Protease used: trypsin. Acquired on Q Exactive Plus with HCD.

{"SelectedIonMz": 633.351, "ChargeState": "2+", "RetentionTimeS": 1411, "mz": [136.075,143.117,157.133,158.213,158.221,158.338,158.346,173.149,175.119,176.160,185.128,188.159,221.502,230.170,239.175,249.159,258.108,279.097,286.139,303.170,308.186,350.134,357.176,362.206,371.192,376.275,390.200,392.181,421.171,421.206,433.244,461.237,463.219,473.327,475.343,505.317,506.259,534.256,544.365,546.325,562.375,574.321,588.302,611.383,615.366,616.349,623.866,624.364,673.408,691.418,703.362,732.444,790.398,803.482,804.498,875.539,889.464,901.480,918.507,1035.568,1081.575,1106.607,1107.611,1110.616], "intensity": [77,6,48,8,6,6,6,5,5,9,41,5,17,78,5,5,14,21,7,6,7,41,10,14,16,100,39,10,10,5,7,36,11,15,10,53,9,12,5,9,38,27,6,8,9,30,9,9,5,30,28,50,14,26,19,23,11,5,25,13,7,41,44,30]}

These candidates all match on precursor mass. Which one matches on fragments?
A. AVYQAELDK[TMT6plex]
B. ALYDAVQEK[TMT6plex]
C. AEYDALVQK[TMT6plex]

Answer: B

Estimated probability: 0.99
What each peak is:
y1: 376.275
y2: 505.317
y4: 732.444
y5: 803.482
y6: 918.507
y7: 1081.575
b2: 185.128
b4: 463.219
b5: 534.256
y3-H2O: 615.366
y3-NH3: 616.349
y6-NH3: 901.480
a2: 157.133
a5: 506.259
internal-DAV: 286.139
internal-YDA: 350.134
internal-VQE: 357.176
internal-LYD: 392.181
immonium Y: 136.075
cleaved tag: 230.170